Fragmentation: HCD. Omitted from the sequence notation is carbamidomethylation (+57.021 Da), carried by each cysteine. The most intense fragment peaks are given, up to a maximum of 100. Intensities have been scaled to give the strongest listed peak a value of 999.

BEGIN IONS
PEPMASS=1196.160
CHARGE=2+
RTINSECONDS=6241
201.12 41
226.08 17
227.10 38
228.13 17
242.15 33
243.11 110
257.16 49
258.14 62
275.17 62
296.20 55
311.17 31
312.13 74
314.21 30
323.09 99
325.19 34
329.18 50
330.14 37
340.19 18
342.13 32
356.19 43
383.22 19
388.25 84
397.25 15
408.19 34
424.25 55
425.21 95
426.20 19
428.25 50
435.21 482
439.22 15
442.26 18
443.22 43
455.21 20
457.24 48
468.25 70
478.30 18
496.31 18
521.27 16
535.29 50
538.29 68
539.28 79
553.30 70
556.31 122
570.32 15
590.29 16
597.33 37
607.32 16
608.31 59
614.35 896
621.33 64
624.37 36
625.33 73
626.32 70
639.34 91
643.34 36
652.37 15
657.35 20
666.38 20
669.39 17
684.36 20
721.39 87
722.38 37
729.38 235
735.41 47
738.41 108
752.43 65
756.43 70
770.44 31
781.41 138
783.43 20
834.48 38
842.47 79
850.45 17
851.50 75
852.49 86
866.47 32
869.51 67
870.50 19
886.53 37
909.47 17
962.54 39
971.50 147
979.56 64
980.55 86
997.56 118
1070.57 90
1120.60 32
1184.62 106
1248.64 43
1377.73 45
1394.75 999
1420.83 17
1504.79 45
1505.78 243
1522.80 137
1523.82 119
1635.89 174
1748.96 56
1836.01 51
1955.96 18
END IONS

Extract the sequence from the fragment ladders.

Precursor m/z 1196.160 at 2+ works out to 2390.305 Da neutral mass.

y ladder, read from the C-terminal end, beginning with water plus a proton (19.018):
y2 275.17: +256.15 = maybe K + Q; order not shown
y3 388.25: +113.08 = L/I
y5 614.35: +226.10 = maybe E + P; order not shown
y6 729.38: +115.03 = D
y7 842.47: +113.09 = L/I
y8 971.50: +129.03 = E
y9 1070.57: +99.07 = V
y10 1184.62: +114.05 = N
y12 1394.75: +210.13 = maybe L/I + P; order not shown
y13 1522.80: +128.05 = Q
y14 1635.89: +113.09 = L/I
y15 1748.96: +113.07 = L/I
y16 1836.01: +87.05 = S
Beyond the last y ion, up to the whole peptide (MH+): 555.30 = a stretch that the mass alone does not identify

b series, read from the N-terminus, starting from a proton (1.007):
b2 201.12: +200.11 = maybe L/I + S, or T + V; order not shown
b3 314.21: +113.09 = L/I
b4 428.25: +114.04 = N
b5 556.31: +128.06 = Q
b6 643.34: +87.03 = S
b7 756.43: +113.09 = L/I
b8 869.51: +113.08 = L/I
b9 997.56: +128.05 = Q
b(n) 1420.83: +423.27 = a stretch that the mass alone does not identify

These steps get as far as [200.11]LNQSLLQ[210.13]NVELD[226.10]L[256.15], leaving the gaps open. Each L may be isoleucine.

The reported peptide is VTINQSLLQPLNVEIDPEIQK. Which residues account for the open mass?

200.11 Da is VT, whose residues add up to 200.116.
210.13 Da is PL, whose residues add up to 210.137.
226.10 Da is PE, whose residues add up to 226.095.
256.15 Da is QK, whose residues add up to 256.154.
Total: 2390.306 Da calculated, 2390.305 Da from the precursor.

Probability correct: 99%
Assigned peaks: b2 = 201.12, internal-PE = 227.10, internal-IN = 228.13, internal-LQ = 242.15, internal-NQ = 243.11, y2-H2O = 257.16, y2-NH3 = 258.14, y2 = 275.17, b3-H2O = 296.20, internal-TIN-H2O = 311.17, internal-NQS-H2O = 312.13, b3 = 314.21, internal-PLN = 325.19, internal-TIN = 329.18, internal-NQS = 330.14, internal-PEI = 340.19, internal-DPE = 342.13, internal-INQ = 356.19, y3 = 388.25, internal-PLNV = 424.25, b4 = 428.25, internal-QSLL = 442.26, internal-INQS = 443.22, internal-EIDP = 455.21, internal-TINQ = 457.24, internal-PEIQ = 468.25, b5-H2O = 538.29, b5-NH3 = 539.28, internal-PLNVE = 553.30, b5 = 556.31, y5-NH3 = 597.33, y5 = 614.35, b6-H2O = 625.33, b6-NH3 = 626.32, b6 = 643.34, y6 = 729.38, b7-H2O = 738.41, b7 = 756.43, y7 = 842.47, b8-H2O = 851.50, b8-NH3 = 852.49, y15-NH3²⁺ = 866.47, b8 = 869.51, y8 = 971.50, b9-H2O = 979.56, b9-NH3 = 980.55, b9 = 997.56, y9 = 1070.57, y10 = 1184.62, y12-NH3 = 1377.73, y12 = 1394.75, b13 = 1420.83, y13-H2O = 1504.79, y13-NH3 = 1505.78, y13 = 1522.80, y14 = 1635.89, y15 = 1748.96, y16 = 1836.01